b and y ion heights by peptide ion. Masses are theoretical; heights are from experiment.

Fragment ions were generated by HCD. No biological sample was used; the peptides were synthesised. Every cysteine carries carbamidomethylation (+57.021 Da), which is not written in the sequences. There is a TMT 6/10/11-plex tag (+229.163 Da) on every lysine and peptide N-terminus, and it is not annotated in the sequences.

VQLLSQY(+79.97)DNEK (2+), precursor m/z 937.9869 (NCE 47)
329.239 [82] <b1+>
376.276 [31] <y1+>
457.297 [100] <b2+>
505.318 [9] <y2+>
570.381 [28] <b3+>
619.361 [11] <y3+>
683.465 [10] <b4+>
734.388 [2] <y4+>
770.497 [4] <b5+>

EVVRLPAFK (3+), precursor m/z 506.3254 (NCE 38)
262.176 [1] <y2++>
346.221 [27] <y4++>
357.229 [96] <b4++>
359.213 [22] <b1+>
376.276 [37] <y1+>
402.763 [4] <y5++>
413.771 [10] <b5++>
458.281 [49] <b2+>
462.297 [2] <b6++>
480.813 [2] <y6++>
497.816 [8] <b7++>
523.344 [62] <y2+>
530.347 [10] <y7++>
557.350 [34] <b3+>
571.350 [6] <b8++>
579.882 [31] <y8++>
594.381 [42] <y3+>
691.434 [100] <y4+>
713.451 [3] <b4+>
804.518 [18] <y5+>
1141.693 [1] <b8+>

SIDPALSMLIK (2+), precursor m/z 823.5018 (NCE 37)
317.202 [20] <b1+>
376.276 [32] <y1+>
430.286 [12] <b2+>
489.360 [15] <y2+>
545.313 [100] <b3+>
602.444 [10] <y3+>
642.366 [2] <b4+>
713.403 [10] <b5+>
733.484 [8] <y4+>
820.516 [15] <y5+>
826.487 [8] <b6+>
913.519 [8] <b7+>
933.600 [6] <y6+>
1004.638 [3] <y7+>
1044.560 [8] <b8+>
1101.690 [51] <y8+>
1157.644 [9] <b9+>
1216.717 [6] <y9+>
1270.728 [5] <b10+>
1329.801 [2] <y10+>

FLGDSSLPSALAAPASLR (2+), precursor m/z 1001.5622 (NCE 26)
175.119 [16] <y1+>
288.203 [2] <y2+>
375.235 [3] <y3+>
377.239 [36] <b1+>
490.323 [31] <b2+>
527.306 [2] <y11++>
543.325 [31] <y5+>
547.344 [9] <b3+>
614.362 [13] <y6+>
662.371 [100] <b4+>
685.399 [11] <y7+>
749.403 [9] <b5+>
798.483 [6] <y8+>
813.446 [2] <y17++>
836.435 [13] <b6+>
869.520 [2] <y9+>
949.519 [47] <b7+>
956.552 [4] <y10+>
1046.572 [1] <b8+>
1053.605 [48] <y11+>
1133.604 [1] <b9+>
1166.689 [5] <y12+>
1204.641 [3] <b10+>
1253.721 [4] <y13+>
1317.725 [4] <b11+>
1340.753 [26] <y14+>
1388.762 [4] <b12+>
1455.780 [2] <y15+>
1459.799 [6] <b13+>
1512.802 [4] <y16+>
1625.886 [4] <y17+>

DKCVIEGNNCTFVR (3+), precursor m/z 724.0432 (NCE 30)
175.119 [50] <y1+>
274.187 [5] <y2+>
345.197 [38] <b1+>
351.731 [12] <b2++>
421.256 [8] <y3+>
431.746 [48] <b3++>
481.281 [100] <b4++>
522.303 [9] <y4+>
537.823 [82] <b5++>
602.344 [77] <b6++>
630.855 [20] <b7++>
682.334 [11] <y5+>
687.876 [26] <b8++>
744.898 [18] <b9++>
796.377 [9] <y6+>
824.913 [12] <b10++>
875.437 [16] <b11++>
910.420 [6] <y7+>
913.466 [29] <y13++>
948.971 [11] <b12++>
961.554 [5] <b4+>
967.441 [43] <y8+>
998.505 [16] <b13++>
1074.638 [4] <b5+>
1096.484 [41] <y9+>
1209.568 [24] <y10+>
1308.636 [5] <y11+>
1468.667 [4] <y12+>

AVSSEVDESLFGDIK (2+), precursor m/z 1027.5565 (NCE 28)
301.207 [21] <b1+>
376.276 [43] <y1+>
400.276 [30] <b2+>
487.308 [14] <b3+>
489.360 [100] <y2+>
574.340 [8] <b4+>
604.387 [8] <y3+>
661.408 [26] <y4+>
703.382 [22] <b5+>
802.451 [21] <b6+>
808.477 [24] <y5+>
917.478 [45] <b7+>
921.561 [8] <y6+>
1008.593 [24] <y7+>
1046.520 [17] <b8+>
1133.552 [14] <b9+>
1137.635 [33] <y8+>
1246.636 [12] <b10+>
1252.662 [19] <y9+>
1351.731 [13] <y10+>
1393.705 [18] <b11+>
1565.753 [41] <b13+>
1567.805 [4] <y12+>
1654.837 [12] <y13+>
1678.837 [6] <b14+>

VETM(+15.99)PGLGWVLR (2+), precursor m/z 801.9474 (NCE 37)
175.119 [91] <y1+>
288.203 [12] <y2+>
329.239 [100] <b1+>
387.271 [8] <y3+>
449.269 [2] <y8++>
458.281 [83] <b2+>
559.329 [59] <b3+>
573.351 [5] <y4+>
630.372 [13] <y5+>
706.364 [25] <b4+>
743.456 [6] <y6+>
800.478 [6] <y7+>
860.439 [6] <b6+>
897.531 [76] <y8+>
973.523 [5] <b7+>
1030.544 [11] <b8+>
1044.566 [2] <y9+>
1145.614 [4] <y10+>
1216.623 [3] <b9+>
1274.656 [4] <y11+>
1315.692 [2] <b10+>
1428.776 [2] <b11+>

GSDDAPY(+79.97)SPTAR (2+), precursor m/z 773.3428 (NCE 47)
175.119 [55] <y1+>
246.156 [19] <y2+>
287.192 [10] <b1+>
347.204 [3] <y3+>
374.224 [4] <b2+>
444.257 [21] <y4+>
489.251 [32] <b3+>
531.289 [7] <y5+>
604.278 [100] <b4+>
675.315 [45] <b5+>
772.367 [4] <b6+>
871.371 [6] <y7+>
942.408 [19] <y8+>
1015.397 [2] <b7+>
1057.435 [4] <y9+>

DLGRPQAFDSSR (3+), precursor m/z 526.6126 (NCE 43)
175.119 [54] <y1+>
262.151 [7] <y2+>
336.206 [17] <b4++>
345.197 [49] <b1+>
349.183 [100] <y3+>
384.732 [2] <b5++>
448.761 [8] <b6++>
454.217 [5] <y8++>
458.281 [23] <b2+>
464.210 [14] <y4+>
484.280 [11] <b7++>
515.303 [23] <b3+>
557.814 [7] <b8++>
560.778 [3] <y10++>
611.278 [16] <y5+>
615.327 [55] <b9++>
617.320 [31] <y11++>
658.843 [6] <b10++>
671.404 [2] <b4+>
682.315 [25] <y6+>
702.359 [5] <b11++>
768.457 [2] <b5+>
810.374 [7] <y7+>
907.427 [30] <y8+>

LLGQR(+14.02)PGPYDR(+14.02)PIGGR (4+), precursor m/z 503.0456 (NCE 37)
175.119 [11] <y1+>
232.140 [1] <y2+>
250.153 [19] <y5++>
289.162 [19] <y3+>
335.211 [59] <y6++>
343.254 [17] <b1+>
348.858 [3] <y9+++>
392.725 [2] <y7++>
400.216 [14] <y11+++>
402.246 [16] <y4+>
406.271 [19] <b5++>
456.338 [16] <b2+>
456.921 [2] <y12+++>
474.257 [3] <y8++>
483.308 [21] <b7++>
499.299 [75] <y5+>
504.295 [19] <b11+++>
513.360 [16] <b3+>
518.615 [6] <y14+++>
522.783 [16] <y9++>
531.835 [1] <b8++>
551.294 [27] <y10++>
556.309 [15] <y15+++>
574.340 [4] <b13+++>
593.347 [6] <b14+++>
599.820 [100] <y11++>
612.354 [18] <b15+++>
641.418 [16] <b4+>
670.880 [53] <b10++>

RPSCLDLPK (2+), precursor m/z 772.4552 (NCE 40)
376.276 [36] <y1+>
386.271 [38] <b1+>
473.328 [70] <y2+>
479.753 [12] <b6++>
570.356 [1] <b3+>
584.821 [1] <b8++>
586.413 [36] <y3+>
701.440 [5] <y4+>
814.524 [2] <y5+>
843.471 [4] <b5+>
958.498 [100] <b6+>
974.554 [2] <y6+>
1061.586 [2] <y7+>
1071.582 [8] <b7+>
1158.639 [16] <y8+>
1168.635 [2] <b8+>